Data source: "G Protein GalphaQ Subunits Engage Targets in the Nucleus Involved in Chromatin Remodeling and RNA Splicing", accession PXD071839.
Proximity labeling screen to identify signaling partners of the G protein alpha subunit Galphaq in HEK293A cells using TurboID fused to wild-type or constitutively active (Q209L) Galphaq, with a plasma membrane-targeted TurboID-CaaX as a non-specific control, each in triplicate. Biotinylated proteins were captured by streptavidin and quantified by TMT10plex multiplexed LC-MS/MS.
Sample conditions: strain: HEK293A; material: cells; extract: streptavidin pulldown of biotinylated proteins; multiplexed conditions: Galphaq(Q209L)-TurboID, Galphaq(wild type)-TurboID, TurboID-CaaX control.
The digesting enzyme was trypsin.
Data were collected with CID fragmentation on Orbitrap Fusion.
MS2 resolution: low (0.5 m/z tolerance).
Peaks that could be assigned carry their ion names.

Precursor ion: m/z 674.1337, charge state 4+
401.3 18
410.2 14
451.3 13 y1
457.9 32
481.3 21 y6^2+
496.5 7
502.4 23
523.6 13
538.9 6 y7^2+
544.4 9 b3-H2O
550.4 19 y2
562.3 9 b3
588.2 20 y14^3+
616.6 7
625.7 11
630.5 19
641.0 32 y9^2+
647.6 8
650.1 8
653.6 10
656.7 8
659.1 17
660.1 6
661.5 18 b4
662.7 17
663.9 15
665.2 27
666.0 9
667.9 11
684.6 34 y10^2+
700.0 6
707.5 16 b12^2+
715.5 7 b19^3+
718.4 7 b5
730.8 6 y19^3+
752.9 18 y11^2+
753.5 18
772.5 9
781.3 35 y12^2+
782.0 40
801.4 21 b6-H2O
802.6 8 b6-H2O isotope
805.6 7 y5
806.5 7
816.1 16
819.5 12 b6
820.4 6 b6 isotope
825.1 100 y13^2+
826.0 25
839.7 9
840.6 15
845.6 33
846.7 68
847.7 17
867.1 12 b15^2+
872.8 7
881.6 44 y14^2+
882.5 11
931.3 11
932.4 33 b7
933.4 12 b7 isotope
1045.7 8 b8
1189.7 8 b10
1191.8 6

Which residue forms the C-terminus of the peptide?
Lysine, K.

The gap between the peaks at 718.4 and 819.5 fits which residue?
The two peaks differ by 101.1; this matches threonine (T), residue mass 101.0.

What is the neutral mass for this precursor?
Take the m/z, subtract 1.00728, multiply what remains by 4, and you get 2692.506 Da.

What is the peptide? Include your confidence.
[TMTpro]-SIGVGTLLSGHSGFDRPSAVK[TMTpro]
Assignment confidence: almost certain
Also possible: none close

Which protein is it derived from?
KN motif and ankyrin repeat domain-containing protein 1 (KANK1, Q14678), residues 735 to 755.

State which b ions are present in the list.
b3, b4, b5, b6, b7, b8, b10, b12, b15 and b19.